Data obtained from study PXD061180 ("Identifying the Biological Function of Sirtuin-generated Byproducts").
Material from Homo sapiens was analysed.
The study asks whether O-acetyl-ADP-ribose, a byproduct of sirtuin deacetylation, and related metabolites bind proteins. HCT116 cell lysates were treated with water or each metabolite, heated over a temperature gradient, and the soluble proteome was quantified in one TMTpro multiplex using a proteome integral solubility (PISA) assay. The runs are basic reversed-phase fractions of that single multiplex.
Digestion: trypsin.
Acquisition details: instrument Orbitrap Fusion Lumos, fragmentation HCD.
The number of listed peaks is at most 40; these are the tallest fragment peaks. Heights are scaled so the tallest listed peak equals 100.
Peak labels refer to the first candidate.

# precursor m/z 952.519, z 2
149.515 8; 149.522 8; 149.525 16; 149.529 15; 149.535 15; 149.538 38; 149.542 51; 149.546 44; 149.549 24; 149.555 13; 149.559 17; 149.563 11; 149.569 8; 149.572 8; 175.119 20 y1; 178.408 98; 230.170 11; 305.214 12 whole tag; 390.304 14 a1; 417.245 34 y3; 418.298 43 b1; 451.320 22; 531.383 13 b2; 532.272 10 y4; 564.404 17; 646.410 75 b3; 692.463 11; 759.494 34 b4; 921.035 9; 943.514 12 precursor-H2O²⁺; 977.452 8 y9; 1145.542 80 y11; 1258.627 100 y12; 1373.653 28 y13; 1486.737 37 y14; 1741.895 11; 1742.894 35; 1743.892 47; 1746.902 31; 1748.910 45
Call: (+304.21)-LLDLPAAASSEDIER 99%
Modifications: a TMTpro tag on the N-terminus
Intensity explained: 46%
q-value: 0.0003
Source protein: Galanin peptides (GAL, P22466)
Neutral mass: 1903.023 Da
Residues whose order the peaks leave open: P5-A6, A7-E11, I13-E14